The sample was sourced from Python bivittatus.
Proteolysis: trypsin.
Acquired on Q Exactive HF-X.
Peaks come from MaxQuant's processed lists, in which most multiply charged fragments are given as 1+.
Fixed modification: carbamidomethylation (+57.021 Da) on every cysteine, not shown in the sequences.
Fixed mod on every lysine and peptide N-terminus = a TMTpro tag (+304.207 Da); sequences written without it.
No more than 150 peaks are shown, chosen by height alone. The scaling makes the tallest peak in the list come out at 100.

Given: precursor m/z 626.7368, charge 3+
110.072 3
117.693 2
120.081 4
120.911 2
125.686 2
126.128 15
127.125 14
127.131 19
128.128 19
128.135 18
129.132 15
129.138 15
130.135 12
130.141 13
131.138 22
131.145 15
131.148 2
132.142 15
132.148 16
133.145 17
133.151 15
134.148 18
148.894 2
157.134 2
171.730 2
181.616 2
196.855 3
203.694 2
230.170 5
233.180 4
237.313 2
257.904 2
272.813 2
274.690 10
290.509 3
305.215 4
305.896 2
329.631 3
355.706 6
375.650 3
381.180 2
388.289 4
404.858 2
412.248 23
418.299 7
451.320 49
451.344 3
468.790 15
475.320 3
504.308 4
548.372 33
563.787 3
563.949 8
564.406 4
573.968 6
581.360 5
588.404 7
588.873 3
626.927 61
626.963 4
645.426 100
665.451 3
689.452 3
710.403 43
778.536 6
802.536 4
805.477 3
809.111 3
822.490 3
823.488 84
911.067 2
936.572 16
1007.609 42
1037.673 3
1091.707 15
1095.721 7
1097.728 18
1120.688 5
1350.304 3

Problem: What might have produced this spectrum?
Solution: LYELLALLPPK
Confidence: secure

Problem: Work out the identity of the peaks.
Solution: 126.128 tag reporter | 127.125 tag reporter | 127.131 tag reporter | 128.128 tag reporter | 128.135 tag reporter | 129.132 tag reporter | 129.138 tag reporter | 130.135 tag reporter | 130.141 tag reporter | 131.138 tag reporter | 131.145 tag reporter | 131.148 tag reporter | 132.142 tag reporter | 132.148 tag reporter | 133.145 tag reporter | 133.151 tag reporter | 134.148 tag reporter | 274.690 y2^2 | 305.215 intact tag | 418.299 b1 | 451.320 y1 | 548.372 y2 | 581.360 b2 | 645.426 y3 | 710.403 b3 | 805.477 b4-18 | 823.488 b4 | 936.572 b5 | 1007.609 b6 | 1120.688 b7

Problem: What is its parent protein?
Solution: HEAT repeat-containing protein 5A (LOC103065976, A0A9F5J3Y9), residues 676 to 686.

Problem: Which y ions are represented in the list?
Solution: y1, y2 and y3.

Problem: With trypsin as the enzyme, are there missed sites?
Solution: Count: 0.

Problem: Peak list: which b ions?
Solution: b1, b2, b3, b4, b5, b6 and b7.